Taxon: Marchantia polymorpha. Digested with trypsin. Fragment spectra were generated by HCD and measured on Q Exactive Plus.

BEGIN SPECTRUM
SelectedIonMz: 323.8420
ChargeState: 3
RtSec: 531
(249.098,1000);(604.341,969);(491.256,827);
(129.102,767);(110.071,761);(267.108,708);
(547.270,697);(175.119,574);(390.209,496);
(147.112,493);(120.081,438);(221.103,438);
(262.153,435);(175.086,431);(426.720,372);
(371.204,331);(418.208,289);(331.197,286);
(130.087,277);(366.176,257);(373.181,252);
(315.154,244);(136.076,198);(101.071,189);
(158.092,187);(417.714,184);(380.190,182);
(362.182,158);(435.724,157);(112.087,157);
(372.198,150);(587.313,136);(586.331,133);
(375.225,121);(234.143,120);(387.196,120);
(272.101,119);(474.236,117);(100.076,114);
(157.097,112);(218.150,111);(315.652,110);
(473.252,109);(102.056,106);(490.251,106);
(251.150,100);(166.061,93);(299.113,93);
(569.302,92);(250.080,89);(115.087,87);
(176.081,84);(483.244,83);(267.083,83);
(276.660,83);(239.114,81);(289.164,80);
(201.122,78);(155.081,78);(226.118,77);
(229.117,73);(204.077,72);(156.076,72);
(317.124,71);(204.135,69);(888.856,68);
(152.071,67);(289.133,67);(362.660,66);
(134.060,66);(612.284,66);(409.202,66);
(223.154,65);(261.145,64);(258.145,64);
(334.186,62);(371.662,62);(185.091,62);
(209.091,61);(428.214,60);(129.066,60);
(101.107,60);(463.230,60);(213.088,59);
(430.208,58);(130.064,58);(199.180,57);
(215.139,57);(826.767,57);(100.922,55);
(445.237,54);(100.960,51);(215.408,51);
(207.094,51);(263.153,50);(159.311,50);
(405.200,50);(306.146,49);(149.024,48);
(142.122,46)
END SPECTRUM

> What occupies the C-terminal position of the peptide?
Arginine, written R.

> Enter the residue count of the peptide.
It contains 8 residues.

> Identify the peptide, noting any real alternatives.
- VEHLTQSR [firm, 99%]

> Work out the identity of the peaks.
604.341 is y5, 491.256 is y4, 110.071 is Imm-H, 175.119 is y1, 390.209 is y3, 262.153 is y2, 426.720 is y7-H2O++, 371.204 is y6++, 366.176 is b3, 373.181 is y3-NH3, 101.071 is Imm-Q, 158.092 is y1-NH3, 380.190 is int. EHL, 362.182 is int. EHL-H2O, 435.724 is y7++, 112.087 is Imm-R-NH3, 372.198 is y3-H2O, 587.313 is y5-NH3, 586.331 is y5-H2O, 102.056 is Imm-E, 201.122 is a2, 229.117 is b2

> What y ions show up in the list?
y1, y2, y3, y4, y5, y6 and y7.

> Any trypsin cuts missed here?
Zero.

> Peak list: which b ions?
b2 and b3.